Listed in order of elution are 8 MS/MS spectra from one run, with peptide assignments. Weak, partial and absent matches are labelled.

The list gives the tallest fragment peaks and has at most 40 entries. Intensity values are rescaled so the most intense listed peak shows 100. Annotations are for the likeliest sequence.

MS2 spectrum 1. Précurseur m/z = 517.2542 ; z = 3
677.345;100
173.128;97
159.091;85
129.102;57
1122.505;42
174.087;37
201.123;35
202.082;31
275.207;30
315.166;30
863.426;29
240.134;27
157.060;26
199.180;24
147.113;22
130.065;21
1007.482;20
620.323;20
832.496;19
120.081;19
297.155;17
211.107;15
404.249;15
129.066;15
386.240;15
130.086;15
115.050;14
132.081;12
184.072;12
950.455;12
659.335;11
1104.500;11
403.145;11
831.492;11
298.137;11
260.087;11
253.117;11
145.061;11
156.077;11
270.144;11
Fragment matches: [(147.113, "y1"), (275.207, "y2"), (404.249, "y3"), (620.323, "y5"), (677.345, "y6"), (863.426, "y7"), (950.455, "y8"), (1007.482, "y9"), (1122.505, "y10"), (202.082, "b2"), (315.166, "b3"), (129.102, "y1-H2O"), (130.086, "y1-NH3"), (386.240, "y3-H2O"), (659.335, "y6-H2O"), (1104.500, "y10-H2O"), (184.072, "b2-H2O"), (297.155, "b3-H2O"), (298.137, "b3-NH3"), (174.087, "a2"), (145.061, "internal GS"), (173.128, "internal SL-CO"), (201.123, "internal SL"), (260.087, "internal N[Deamidated]GS"), (403.145, "internal GSEE"), (159.091, "W immonium")]
Possible sequences:
* NSLLN[Deamidated]GSWGSEEKK, high, 99%

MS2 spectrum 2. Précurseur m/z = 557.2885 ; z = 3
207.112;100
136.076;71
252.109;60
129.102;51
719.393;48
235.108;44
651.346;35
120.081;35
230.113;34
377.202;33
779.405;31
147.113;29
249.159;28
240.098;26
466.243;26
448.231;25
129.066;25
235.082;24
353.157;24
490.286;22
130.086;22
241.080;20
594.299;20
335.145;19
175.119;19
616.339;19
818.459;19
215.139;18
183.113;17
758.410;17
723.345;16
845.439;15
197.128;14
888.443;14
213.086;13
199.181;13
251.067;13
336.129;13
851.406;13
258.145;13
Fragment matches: [(147.113, "y1"), (377.202, "y3"), (490.286, "y4"), (719.393, "y6"), (818.459, "y7"), (252.109, "b2"), (353.157, "b3"), (466.243, "b4"), (594.299, "b5"), (723.345, "b6"), (851.406, "b7"), (129.102, "y1-H2O"), (130.086, "y1-NH3"), (258.145, "y2-H2O"), (235.082, "b2-NH3"), (335.145, "b3-H2O"), (336.129, "b3-NH3"), (448.231, "b4-H2O")]
Possible sequences:
* NHTLQEQVTQLTEK via the M+1 peak, fairly high, 90%

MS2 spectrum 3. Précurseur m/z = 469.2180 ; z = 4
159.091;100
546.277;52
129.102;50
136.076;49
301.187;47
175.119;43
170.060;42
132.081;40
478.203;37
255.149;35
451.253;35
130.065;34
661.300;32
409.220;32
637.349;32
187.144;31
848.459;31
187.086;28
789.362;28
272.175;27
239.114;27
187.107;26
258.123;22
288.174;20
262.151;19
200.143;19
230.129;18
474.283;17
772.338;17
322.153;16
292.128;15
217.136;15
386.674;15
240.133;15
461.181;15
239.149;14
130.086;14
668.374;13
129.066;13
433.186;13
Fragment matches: [(175.119, "y1"), (262.151, "y2"), (409.220, "y3"), (546.277, "y4"), (661.300, "y5"), (789.362, "y6"), (322.153, "y5-H2O++"), (772.338, "y6-NH3"), (386.674, "y6-NH3++"), (239.114, "b2-H2O"), (478.203, "b4-NH3")]
Possible sequences:
* QQTHMLDVMQDHFSR via the M+1 peak, fairly high, 90%

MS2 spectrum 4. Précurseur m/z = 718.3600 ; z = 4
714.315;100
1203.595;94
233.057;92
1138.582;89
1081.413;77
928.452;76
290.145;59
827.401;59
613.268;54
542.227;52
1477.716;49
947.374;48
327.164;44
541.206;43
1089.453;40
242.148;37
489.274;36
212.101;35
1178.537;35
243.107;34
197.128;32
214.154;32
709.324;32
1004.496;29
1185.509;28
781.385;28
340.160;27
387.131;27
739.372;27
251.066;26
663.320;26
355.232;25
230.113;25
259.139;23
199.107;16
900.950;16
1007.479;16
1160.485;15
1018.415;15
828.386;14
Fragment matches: [(290.145, "y2"), (542.227, "y4"), (613.268, "y5"), (714.315, "y6"), (827.401, "y7"), (928.452, "y8"), (1138.582, "y10"), (739.372, "y13++"), (900.950, "y16++"), (327.164, "internal PTQ"), (340.160, "internal PNQ")]
Possible sequences:
* GSSGPTQINQVVSHPNQPLTITAHDDR via the M+1 peak, fairly high, 85%

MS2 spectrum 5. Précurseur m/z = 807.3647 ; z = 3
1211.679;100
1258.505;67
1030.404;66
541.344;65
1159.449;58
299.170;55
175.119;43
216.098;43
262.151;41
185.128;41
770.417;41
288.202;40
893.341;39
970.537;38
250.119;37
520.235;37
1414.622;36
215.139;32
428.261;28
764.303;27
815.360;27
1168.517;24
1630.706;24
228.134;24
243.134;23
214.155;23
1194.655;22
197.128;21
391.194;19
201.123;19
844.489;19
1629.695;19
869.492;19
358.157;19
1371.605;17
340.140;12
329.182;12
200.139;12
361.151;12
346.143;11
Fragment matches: [(175.119, "y1"), (262.151, "y2"), (391.194, "y3"), (520.235, "y4"), (764.303, "y6"), (893.341, "y7"), (1030.404, "y8"), (1159.449, "y9"), (1258.505, "y10"), (1414.622, "y12"), (1629.695, "y14"), (815.360, "y14++"), (185.128, "b2"), (299.170, "b3"), (201.123, "internal LS"), (216.098, "internal SQ"), (329.182, "internal LSQ"), (1630.706, "y14 M+1")]
Possible sequences:
* LANYTN[Deamidated]LSQGVVEHEEDEESR, fairly high, 85%
* LAN[Deamidated]YTNLSQGVVEHEEDEESR, very low, 5%

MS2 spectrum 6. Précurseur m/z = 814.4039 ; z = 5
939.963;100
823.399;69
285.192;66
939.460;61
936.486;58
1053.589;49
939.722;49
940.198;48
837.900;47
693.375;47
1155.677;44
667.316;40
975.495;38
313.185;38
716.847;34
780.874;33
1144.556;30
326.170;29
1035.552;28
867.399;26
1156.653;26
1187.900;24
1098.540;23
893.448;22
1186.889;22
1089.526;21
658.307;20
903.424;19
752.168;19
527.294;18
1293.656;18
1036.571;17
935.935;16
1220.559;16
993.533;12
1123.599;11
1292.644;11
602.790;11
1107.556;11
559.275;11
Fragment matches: [(823.399, "y7"), (936.486, "y8"), (1035.552, "y9"), (1292.644, "y11"), (939.963, "y16++"), (975.495, "y17++"), (1186.889, "y30+++"), (313.185, "b4"), (1089.526, "y19-NH3++"), (285.192, "a4"), (326.170, "internal PVE"), (1293.656, "y11 M+1")]
Possible sequences:
* AAAVPVEFQEHHLSEVQNMASEEKLEQVLSSMKENK via the M+1 peak, low, 55%

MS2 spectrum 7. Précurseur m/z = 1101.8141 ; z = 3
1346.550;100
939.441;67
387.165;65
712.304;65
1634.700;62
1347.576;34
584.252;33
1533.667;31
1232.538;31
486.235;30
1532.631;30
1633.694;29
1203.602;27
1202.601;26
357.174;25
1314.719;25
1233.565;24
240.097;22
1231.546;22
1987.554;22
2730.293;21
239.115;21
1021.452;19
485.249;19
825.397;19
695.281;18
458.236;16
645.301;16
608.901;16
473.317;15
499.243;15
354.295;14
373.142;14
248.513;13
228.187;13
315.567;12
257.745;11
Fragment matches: [(584.252, "y4"), (712.304, "y5"), (825.397, "y6"), (939.441, "y7"), (1231.546, "y9"), (1346.550, "y10"), (1532.631, "y11"), (1633.694, "y12"), (695.281, "y5-NH3"), (239.115, "b2-H2O"), (240.097, "b2-NH3"), (387.165, "b3-NH3"), (485.249, "b4-H2O"), (486.235, "b4-NH3"), (1021.452, "b8-NH3"), (1634.700, "y12 M+1")]
Possible sequences:
* QQFVEYDKNSDDTVTWDEYNIQMYDR via the M+1 peak, fairly high, 90%

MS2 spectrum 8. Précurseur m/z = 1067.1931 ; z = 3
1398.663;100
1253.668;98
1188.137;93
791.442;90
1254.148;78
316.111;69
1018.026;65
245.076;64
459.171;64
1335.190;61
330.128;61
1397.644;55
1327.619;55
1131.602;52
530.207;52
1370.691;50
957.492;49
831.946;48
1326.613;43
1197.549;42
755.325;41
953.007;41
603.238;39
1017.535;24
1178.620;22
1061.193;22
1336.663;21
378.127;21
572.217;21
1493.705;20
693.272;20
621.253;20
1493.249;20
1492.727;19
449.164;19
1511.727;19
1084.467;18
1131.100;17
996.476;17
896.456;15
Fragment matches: [(791.442, "y6"), (831.946, "y14++"), (896.456, "y15++"), (953.007, "y16++"), (1017.535, "y17++"), (1131.100, "y19++"), (1188.137, "y20++"), (1253.668, "y21++"), (1335.190, "y22++"), (1370.691, "y23++"), (1492.727, "y25++"), (330.128, "b3"), (459.171, "b4"), (530.207, "b5"), (693.272, "b6"), (1061.193, "precursor-NH3+++"), (245.076, "internal DE"), (316.111, "internal DEA"), (1131.602, "y19++ M+1")]
Possible sequences:
* DVDEAYMNKVELESRLEGLTDEINFLR via the M+1 peak, fairly high, 90%

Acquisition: The sample under study is from Homo sapiens. The sample: material: colon mucosa biopsy; clinical group: rheumatoid arthritis, gastrointestinal healthy; method: label-free LC-MS/MS, Q Exactive Plus, positive DDA. The protein sample was treated with trypsin for digestion. Spectra were acquired by HCD fragmentation.